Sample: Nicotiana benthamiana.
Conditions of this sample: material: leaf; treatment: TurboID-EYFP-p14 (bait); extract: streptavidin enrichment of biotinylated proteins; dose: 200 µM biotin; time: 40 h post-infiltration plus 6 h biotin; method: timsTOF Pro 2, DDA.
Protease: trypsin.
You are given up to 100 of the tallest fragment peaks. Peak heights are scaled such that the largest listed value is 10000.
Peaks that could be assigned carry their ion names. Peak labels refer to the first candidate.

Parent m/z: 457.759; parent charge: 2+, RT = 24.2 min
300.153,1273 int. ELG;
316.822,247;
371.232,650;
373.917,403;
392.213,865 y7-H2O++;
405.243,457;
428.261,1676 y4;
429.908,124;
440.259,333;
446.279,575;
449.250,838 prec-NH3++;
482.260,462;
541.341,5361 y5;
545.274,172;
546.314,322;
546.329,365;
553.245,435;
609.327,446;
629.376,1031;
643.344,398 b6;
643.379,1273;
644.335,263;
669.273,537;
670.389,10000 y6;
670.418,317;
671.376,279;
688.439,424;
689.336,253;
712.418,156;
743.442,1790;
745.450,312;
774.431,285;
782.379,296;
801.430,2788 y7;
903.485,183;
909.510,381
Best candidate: LMELGVPR
How sure: 99%
PTMs: none
Explained intensity: 64%
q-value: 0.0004
Neutral mass: 913.503 Da